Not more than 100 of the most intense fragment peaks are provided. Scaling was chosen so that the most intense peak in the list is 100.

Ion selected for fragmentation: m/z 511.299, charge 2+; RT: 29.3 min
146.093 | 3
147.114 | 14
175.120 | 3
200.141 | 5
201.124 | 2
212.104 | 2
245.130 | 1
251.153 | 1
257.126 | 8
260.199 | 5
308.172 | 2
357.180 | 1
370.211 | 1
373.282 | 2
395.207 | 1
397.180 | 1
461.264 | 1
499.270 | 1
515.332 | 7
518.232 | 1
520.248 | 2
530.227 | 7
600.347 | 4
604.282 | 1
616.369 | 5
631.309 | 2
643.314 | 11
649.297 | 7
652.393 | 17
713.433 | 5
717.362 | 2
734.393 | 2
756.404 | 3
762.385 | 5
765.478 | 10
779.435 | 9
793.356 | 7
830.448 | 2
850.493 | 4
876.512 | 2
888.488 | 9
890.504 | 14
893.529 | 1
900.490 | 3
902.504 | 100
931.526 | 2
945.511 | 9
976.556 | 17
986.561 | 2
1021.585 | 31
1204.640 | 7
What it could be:
  [Carbamidomethyl]-AQIHGGILR - probable
From protein: Basement membrane-specific heparan sulfate proteoglycan core protein (HSPG2, P98160)
Position in protein: 1911-1919
Species: Homo sapiens
Assigned peaks:
175.120	y1
257.126	b2
370.211	b3
515.332	y5
604.282	b6-NH3
652.393	y6
734.393	b7
765.478	y7
876.512	y8-NH3
893.529	y8

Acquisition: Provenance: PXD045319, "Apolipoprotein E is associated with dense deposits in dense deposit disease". Sample organism: Homo sapiens. Sample details: material: laser-microdissected glomeruli (FFPE kidney biopsy); clinical group: C3 glomerulonephritis. Protein digestion was performed with trypsin.